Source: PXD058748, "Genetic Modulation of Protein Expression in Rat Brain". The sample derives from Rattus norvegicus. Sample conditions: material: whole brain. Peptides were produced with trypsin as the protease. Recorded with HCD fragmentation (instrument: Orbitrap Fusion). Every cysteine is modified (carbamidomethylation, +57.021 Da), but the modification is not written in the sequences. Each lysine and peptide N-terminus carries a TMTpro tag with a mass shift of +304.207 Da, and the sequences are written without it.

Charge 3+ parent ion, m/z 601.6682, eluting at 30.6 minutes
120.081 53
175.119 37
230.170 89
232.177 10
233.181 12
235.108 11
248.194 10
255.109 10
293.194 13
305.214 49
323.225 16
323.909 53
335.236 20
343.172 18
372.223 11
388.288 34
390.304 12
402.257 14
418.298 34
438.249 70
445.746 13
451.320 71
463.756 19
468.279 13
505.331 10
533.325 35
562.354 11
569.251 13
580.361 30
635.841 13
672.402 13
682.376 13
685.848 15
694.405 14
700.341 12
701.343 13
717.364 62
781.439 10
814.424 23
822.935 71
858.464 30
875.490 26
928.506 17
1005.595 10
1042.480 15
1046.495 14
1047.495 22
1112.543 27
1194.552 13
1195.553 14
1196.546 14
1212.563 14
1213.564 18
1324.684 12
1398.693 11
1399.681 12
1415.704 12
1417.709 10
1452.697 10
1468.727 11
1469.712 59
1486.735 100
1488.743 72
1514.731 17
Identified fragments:
m/z 451.320: y1
m/z 580.361: y2
m/z 694.405: y3
m/z 781.439: y4
m/z 928.506: y5
m/z 635.841: y8 2+
m/z 418.298: b1
m/z 533.325: b2
m/z 875.490: b5
m/z 438.249: b5 2+
m/z 562.354: y2-H2O
m/z 672.402: b3-NH3
m/z 372.223: b4-NH3 2+
m/z 858.464: b5-NH3
m/z 390.304: a1
m/z 505.331: a2
m/z 343.172: internal-DRA
m/z 120.081: imm. F
m/z 305.214: intact tag
Potential peptides: {"IDRADFSNEK": "99%"}
Chemical formula: C66[13C]14H129N17[15N]4O25
Monoisotopic mass: 1801.9820 Da
Precursor error: +0.5 ppm
Intensity explained: 33%
Protein match: Acylphosphatase-2 (Acyp2, P35745)
Species: Rattus norvegicus
Measured neutral mass: 1801.983 Da
Residues whose order the peaks leave open: R3-D5